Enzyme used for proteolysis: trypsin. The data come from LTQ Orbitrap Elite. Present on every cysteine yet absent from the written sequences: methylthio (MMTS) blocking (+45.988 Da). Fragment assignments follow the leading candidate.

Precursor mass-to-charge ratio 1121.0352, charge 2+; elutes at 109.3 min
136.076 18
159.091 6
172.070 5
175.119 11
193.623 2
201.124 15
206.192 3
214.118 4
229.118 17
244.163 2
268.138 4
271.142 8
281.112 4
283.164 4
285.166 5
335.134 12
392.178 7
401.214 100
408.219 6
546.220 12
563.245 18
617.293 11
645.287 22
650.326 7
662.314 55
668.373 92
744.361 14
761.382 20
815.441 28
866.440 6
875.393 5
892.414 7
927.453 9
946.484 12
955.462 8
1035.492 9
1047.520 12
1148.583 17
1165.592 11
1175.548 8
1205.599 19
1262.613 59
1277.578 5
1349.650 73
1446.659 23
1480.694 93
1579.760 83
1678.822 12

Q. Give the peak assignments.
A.
175.119 y1
401.214 y3
668.373 y6
815.441 y7
946.484 y8
1047.520 y9
1148.583 y10
1205.599 y11
1262.613 y12
1349.650 y13
1480.694 y14
1579.760 y15
1678.822 y16
229.118 b2
392.178 b3
563.245 b5
662.314 b6
761.382 b7
892.414 b8
546.220 b5-NH3
645.287 b6-NH3
744.361 b7-NH3
875.393 b8-NH3
1277.578 b13-H2O
201.124 a2
172.070 internal GN
214.118 internal NV
271.142 internal GNV
335.134 internal YGN
136.076 immonium Y

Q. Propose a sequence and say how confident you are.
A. {"DLYGNVVMSGGTTMFPGIPER": "99%"}

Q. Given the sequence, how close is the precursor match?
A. The computed m/z is 1121.0376; the error is therefore -2.1 ppm.

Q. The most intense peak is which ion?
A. What appears at m/z 401.214 is y3, namely the last 3 residues (PER), charge 1+.

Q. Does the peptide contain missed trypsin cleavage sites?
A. The peptide contains none.